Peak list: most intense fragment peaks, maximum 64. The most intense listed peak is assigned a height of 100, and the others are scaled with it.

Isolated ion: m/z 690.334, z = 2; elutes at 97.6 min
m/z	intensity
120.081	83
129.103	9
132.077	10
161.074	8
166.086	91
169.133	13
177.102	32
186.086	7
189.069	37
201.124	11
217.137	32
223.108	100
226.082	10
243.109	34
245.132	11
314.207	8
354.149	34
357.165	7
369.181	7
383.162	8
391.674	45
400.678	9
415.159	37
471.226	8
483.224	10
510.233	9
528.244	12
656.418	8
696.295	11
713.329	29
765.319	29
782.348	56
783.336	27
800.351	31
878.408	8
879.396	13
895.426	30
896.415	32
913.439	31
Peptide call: NQGDINASLLMGF
Chance of being right: 99%
Close rivals: none
Mods: none
Elemental formula: C59H94N16O20S
Monoisotopic mass: 1378.6551 Da
Intensity explained: 77%
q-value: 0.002
Termini: one end was not made by the enzyme
Order taken from the database: N1-Q2, G3-D4, N6-A7
Marked peaks: F immonium at 120.081, MG-CO internal at 161.074, y1 at 166.086, MG internal at 189.069, SL internal at 201.124, LM-CO internal at 217.137, y2 at 223.108, b2-NH3 at 226.082, b2 at 243.109, LM internal at 245.132, SLL internal at 314.207, y3 at 354.149, b4 at 415.159, b5-H2O at 510.233, b5 at 528.244, b7-NH3 at 696.295, b7 at 713.329, b8-H2O at 782.348, b8-NH3 at 783.336, b8 at 800.351, b9-H2O at 895.426, b9-NH3 at 896.415, b9 at 913.439

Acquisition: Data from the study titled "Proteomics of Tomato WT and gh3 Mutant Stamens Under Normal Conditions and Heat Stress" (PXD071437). The material is from Solanum lycopersicum. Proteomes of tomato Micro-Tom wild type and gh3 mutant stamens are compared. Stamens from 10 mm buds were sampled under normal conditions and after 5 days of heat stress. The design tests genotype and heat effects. Sample conditions: strain: Micro-Tom; material: stamens from 10 mm floral buds. Peptides were produced with trypsin as the protease. Run on Q Exactive.